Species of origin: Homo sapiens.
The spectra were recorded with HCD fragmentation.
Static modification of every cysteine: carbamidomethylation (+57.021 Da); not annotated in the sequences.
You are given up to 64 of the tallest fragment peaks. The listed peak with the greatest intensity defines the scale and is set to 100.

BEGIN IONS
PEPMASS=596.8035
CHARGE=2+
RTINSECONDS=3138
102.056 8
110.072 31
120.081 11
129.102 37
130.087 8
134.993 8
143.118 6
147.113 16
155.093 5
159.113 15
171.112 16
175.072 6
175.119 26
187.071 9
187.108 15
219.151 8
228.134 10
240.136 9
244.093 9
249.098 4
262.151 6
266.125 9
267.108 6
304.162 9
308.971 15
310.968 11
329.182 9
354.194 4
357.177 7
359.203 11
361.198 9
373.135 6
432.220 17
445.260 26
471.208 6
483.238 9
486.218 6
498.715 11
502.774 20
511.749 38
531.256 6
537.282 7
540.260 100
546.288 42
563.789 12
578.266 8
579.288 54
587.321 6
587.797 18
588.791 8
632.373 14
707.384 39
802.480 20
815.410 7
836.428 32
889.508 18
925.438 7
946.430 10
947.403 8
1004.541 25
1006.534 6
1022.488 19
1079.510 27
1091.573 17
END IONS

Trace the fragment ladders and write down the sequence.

For the precursor at m/z 596.8035 in charge state 2+, the neutral mass is 1191.592 Da.

y ions, from the C-terminus, starting at water plus a proton (19.018):
y1 175.119: +156.101 = R
y2 304.162: +129.043 = E
y3 432.220: +128.058 = Q
y4 579.288: +147.068 = F
y5 707.384: +128.096 = K
y6 836.428: +129.044 = E
y 1022.488: +186.060 = a gap that could be W, or A + D, or E + G
y 1079.510: +57.022 = G
Last y -> MH+ (whole peptide): 113.09 = L/I

b series, reading in from the N-terminus, initial value a proton (1.007):
b2 171.112: +170.105 = a gap that could be A + V, or G + L/I
b3 228.134: +57.022 = G
b4 357.177: +129.043 = E
b5 486.218: +129.041 = E

Peptide matched to the spectrum: LGGEEKFQER, computed mass 1191.588 Da. Note that the steps do not separate L from I.

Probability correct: 99%
Peak labels: imm E at 102.056, imm F at 120.081, a2 at 143.118, b2 at 171.112, y1 at 175.119, int(GE) at 187.071, b3 at 228.134, int(GGE) at 244.093, y2 at 304.162, a4 at 329.182, y5²⁺ at 354.194, b4 at 357.177, int(GGEE) at 373.135, y3 at 432.220, y7²⁺ at 483.238, b5 at 486.218, y8²⁺ at 511.749, y9-H2O²⁺ at 531.256, y9²⁺ at 540.260, y4 at 579.288, precursor-H2O²⁺ at 587.797, y5 at 707.384, y6 at 836.428, y8 at 1022.488, y9 at 1079.510